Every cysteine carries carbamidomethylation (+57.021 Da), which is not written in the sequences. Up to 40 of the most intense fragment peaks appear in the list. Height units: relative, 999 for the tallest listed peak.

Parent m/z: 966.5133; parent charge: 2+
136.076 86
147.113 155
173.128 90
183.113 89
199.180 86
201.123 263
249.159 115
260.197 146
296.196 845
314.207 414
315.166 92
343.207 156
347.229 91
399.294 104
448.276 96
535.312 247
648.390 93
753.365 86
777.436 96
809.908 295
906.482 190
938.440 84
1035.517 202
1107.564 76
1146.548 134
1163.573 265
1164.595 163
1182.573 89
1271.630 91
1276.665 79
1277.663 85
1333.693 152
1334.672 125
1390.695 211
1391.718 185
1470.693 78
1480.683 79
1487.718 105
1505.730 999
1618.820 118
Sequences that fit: {"LSLLN[+0.9840]GGLQEEELSTSLK": "99%"}
PTMs: deamidation on N5; Molecular formula: C83H142N20O32; Explained intensity: 78%; Protein: Kinesin-like protein KIF20A (KIF20A, O95235); Location: 225-242; Protein's organism: Homo sapiens; Neutral mass: 1931.012 Da; Order taken from the database: L1-S2
What each peak is: 1505.730 -> y14 | 296.196 -> b3-H2O | 314.207 -> b3 | 809.908 -> y15++ | 1163.573 -> y10 | 201.123 -> b2 | 535.312 -> y5 | 1390.695 -> y13 | 1035.517 -> y9 | 906.482 -> y8 | 147.113 -> y1 | 1333.693 -> y12 | 260.197 -> y2 | 1146.548 -> y10-NH3 | 1618.820 -> y15 | 1487.718 -> y14-H2O | 777.436 -> y7 | 448.276 -> y4 | 648.390 -> y6 | 347.229 -> y3 | 173.128 -> a2 | 183.113 -> b2-H2O | 753.365 -> y14++ | 1277.663 -> y11 iso1 | 1276.665 -> y11

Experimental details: Biological source: Homo sapiens. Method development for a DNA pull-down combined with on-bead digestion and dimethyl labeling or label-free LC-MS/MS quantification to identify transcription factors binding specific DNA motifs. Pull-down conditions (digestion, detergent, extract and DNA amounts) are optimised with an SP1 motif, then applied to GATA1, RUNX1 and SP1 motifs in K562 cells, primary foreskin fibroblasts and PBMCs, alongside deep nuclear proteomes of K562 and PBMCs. Experimental condition: strain: K562; treatment: none (nuclear proteome); extract: nuclear extract, FASP digest; method: label-free, SAX fractionation; fraction: SAX pH 3. enzyme=trypsin. Acquired with HCD fragmentation.